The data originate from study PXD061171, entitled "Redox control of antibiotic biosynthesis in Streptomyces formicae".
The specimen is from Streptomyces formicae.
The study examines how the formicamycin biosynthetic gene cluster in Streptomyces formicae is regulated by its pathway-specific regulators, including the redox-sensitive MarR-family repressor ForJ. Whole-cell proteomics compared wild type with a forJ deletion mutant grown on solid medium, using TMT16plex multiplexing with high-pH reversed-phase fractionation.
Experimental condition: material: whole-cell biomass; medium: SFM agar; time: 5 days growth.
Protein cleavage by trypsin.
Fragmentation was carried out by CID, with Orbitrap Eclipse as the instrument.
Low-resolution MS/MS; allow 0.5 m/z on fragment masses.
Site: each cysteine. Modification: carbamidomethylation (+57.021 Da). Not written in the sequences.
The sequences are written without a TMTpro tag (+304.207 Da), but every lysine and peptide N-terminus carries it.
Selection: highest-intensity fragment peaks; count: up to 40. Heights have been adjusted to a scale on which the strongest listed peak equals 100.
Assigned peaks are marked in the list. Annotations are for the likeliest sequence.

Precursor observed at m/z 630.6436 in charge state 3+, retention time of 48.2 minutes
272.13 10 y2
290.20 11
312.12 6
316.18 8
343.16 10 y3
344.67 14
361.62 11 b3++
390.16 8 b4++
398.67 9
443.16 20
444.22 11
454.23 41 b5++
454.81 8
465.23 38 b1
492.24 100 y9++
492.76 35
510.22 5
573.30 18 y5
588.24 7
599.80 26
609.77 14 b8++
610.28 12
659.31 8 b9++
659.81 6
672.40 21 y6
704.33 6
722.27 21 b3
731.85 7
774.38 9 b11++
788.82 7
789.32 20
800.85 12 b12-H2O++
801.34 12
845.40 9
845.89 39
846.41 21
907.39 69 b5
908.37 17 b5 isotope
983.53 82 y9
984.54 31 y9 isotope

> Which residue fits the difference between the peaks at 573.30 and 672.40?
Between the peaks lies a gap of 99.10, matching valine (V), for which the residue mass is 99.07.

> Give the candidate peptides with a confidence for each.
CPCGQPDVVETAPR (confidence 99%)

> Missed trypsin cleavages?
None present.

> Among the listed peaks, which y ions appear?
y2, y3, y5, y6 and y9.

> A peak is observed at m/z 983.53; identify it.
The peak at m/z 983.53 belongs to y9, i.e. the last 9 residues (PDVVETAPR), charge 1+.

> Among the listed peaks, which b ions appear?
b1, b3, b4, b5, b8, b9 and b11.